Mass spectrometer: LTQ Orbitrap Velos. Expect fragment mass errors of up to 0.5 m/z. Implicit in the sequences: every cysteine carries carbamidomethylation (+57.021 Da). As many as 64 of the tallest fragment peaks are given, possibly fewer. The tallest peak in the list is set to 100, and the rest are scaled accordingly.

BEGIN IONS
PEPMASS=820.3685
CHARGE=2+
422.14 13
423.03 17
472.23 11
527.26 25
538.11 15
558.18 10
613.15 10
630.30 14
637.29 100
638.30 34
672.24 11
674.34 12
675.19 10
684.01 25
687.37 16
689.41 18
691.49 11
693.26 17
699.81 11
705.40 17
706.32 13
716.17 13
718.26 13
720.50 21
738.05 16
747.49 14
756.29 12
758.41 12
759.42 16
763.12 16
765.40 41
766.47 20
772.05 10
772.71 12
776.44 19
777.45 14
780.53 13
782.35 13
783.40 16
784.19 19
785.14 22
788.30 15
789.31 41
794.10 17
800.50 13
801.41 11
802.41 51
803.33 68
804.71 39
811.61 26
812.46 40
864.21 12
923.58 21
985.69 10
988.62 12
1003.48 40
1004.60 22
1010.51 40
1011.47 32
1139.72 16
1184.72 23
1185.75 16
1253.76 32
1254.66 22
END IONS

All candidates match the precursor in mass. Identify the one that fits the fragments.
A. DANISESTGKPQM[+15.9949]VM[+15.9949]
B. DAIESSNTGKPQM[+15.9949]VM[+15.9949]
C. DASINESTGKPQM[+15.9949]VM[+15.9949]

(C)
Number of matched b and y ions: 9 for A, 6 for B and 11 for C.

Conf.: secure, 99%
Fragment ions: 630.30: b(6) | 637.29: y(5) | 638.30: y(5) isotope | 684.01: y(12)++ | 763.12: y(14)++ | 765.40: y(6) | 766.47: y(6) isotope | 811.61: prec-H2O++ | 923.58: y(8) | 1003.48: b(10) | 1004.60: b(10) isotope | 1010.51: y(9) | 1011.47: y(9) isotope | 1253.76: y(11) | 1254.66: y(11) isotope